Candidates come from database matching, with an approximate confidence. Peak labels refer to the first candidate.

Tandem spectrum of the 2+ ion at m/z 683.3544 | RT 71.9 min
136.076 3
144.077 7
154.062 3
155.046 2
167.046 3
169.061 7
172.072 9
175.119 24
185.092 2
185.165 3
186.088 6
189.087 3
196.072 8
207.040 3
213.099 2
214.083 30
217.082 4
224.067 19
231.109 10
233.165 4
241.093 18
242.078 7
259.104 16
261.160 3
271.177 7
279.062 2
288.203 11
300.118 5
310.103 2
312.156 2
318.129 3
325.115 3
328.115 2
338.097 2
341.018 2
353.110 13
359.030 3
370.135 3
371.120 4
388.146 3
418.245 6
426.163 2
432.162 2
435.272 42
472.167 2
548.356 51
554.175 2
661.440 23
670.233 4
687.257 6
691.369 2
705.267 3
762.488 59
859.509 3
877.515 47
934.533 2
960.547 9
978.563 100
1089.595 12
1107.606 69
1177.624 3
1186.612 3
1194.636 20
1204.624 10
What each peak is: 175.119 [y1 +R] | 288.203 [y2 +I] | 435.272 [y3 +F] | 548.356 [y4 +I] | 661.440 [y5 +I] | 762.488 [y6 +T] | 877.515 [y7 +D] | 978.563 [y8 +T] | 1107.606 [y9 +E] | 1194.636 [y10 +S] | 172.072 [b1 +[Carbamidomethyl]-N] | 259.104 [b2 +S] | 388.146 [b3 +E] | 705.267 [b6 +TDT] | 271.177 [y2-17] | 418.245 [y3-17] | 859.509 [y7-18] | 960.547 [y8-18] | 1089.595 [y9-18] | 241.093 [b2-18] | 242.078 [b2-17] | 370.135 [b3-18] | 371.120 [b3-17] | 472.167 [b4-17] | 687.257 [b6-18] | 144.077 [a1] | 231.109 [a2] | 189.087 [int SE-28] | 217.082 [int SE] | 233.165 [int IF-28] | 261.160 [int IF] | 300.118 [int SET-18] | 318.129 [int SET]
Match: [Carbamidomethyl]-NSETDTIIFIR
ID confidence: 0.80
Other contenders: none

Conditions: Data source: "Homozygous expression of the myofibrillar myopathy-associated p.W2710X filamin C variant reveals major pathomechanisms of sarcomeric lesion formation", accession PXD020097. The sample under study is from Mus musculus. Experimental condition: material: soleus muscle fiber sarcoplasm, laser-microdissected; extract: tryptic digest. Digestion: trypsin. Instrument = Q Exactive.